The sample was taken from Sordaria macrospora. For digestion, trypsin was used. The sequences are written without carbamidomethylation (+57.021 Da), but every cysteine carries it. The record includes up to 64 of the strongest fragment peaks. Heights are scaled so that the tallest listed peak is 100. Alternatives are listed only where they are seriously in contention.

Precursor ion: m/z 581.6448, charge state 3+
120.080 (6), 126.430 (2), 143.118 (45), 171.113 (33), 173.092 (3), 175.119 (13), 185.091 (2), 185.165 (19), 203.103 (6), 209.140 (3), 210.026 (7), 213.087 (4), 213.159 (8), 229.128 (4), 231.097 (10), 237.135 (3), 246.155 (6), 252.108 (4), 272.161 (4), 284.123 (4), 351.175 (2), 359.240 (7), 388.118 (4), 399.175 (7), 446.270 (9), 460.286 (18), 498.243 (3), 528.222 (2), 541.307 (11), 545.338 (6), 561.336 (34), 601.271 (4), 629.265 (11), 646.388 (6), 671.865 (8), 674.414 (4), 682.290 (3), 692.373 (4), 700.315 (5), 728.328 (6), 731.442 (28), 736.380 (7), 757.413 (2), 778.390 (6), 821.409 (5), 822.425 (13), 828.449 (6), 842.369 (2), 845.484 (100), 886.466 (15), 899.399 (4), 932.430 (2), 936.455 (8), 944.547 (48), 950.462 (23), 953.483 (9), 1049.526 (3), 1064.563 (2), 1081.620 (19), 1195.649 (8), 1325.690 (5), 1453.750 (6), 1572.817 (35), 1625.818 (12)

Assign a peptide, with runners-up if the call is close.
VATEFNHVNGLTTIAR
Chance of being right: 0.99

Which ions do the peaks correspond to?
immonium F at 120.08; a2 at 143.12; b2 at 171.11; AT internal at 173.09; y1 at 175.12; TT-H2O internal at 185.09; TT internal at 203.10; HV-CO internal at 209.14; TE-H2O internal at 213.09; y2-NH3 at 229.13; TE internal at 231.10; HV internal at 237.14; y2 at 246.16; NH internal at 252.11; b3 at 272.16; NHV internal at 351.18; y3 at 359.24; FNH internal at 399.18; y4 at 460.29; FNHV internal at 498.24; EFNH internal at 528.22; y10 2+ at 541.31; y5 at 561.34; y12 2+ at 671.87; y6 at 674.41; y7 at 731.44; y13 2+ at 736.38; y14-NH3 2+ at 778.39; y15 2+ at 822.43; y8-NH3 at 828.45; y8 at 845.48; y9 at 944.55; y10 at 1081.62; y11 at 1195.65; y12-NH3 at 1325.69; y13-H2O at 1453.75; y14 at 1572.82; y15-H2O at 1625.82